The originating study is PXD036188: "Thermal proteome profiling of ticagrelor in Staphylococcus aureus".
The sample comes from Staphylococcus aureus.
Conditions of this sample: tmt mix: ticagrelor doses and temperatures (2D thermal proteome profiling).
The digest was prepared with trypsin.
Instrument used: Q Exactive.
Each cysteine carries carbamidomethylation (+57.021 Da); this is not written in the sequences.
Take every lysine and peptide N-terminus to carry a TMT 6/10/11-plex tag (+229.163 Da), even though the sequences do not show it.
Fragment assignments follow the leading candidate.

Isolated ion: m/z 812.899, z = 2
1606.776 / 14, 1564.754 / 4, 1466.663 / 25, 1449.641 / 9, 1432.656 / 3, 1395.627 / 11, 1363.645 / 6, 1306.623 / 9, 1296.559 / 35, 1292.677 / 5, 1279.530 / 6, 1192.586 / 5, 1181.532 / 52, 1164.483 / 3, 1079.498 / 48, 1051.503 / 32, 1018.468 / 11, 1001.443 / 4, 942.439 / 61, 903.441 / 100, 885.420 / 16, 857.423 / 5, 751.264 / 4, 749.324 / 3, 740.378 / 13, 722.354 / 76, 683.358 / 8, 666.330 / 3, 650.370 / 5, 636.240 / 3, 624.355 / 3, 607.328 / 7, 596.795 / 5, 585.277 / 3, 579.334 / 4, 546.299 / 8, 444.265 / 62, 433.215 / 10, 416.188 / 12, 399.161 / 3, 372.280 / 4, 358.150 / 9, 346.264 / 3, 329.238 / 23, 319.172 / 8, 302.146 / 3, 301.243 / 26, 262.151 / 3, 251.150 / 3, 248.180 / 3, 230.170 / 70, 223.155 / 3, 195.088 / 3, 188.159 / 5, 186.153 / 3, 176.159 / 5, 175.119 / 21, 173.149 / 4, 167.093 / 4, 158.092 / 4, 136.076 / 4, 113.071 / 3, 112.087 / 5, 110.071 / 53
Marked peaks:
Imm-H 110.071
Imm-R-NH3 112.087
Imm-Y 136.076
y1-NH3 158.092
internal-GH-CO 167.093
y1 175.119
internal-GH 195.088
internal-HI-CO 223.155
tag ion 230.170
internal-HI 251.150
y2 262.151
a1 301.243
y3-NH3 302.146
y3 319.172
b1 329.238
internal-YGH 358.150
y4-NH3 416.188
y4 433.215
b2 444.265
y5 546.299
a3 579.334
b8 2+ 596.795
b3 607.328
y6-NH3 666.330
y6 683.358
b4 722.354
y7 740.378
a5 857.423
b5 885.420
y8 903.441
b6 942.439
y9-NH3 1001.443
y9 1018.468
a7 1051.503
b7 1079.498
y10 1181.532
b8 1192.586
y11-NH3 1279.530
y11 1296.559
b9 1306.623
b10 1363.645
b11-H2O 1432.656
Peptide matches:
  VDYDYGHINGSR (confidence 0.99)
Molecular formula: C68[13C]4H106N19[15N]O23; Monoisotopic mass: 1623.7844 Da; Bond coverage: 11 of 11; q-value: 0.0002; Residues whose order the peaks leave open: none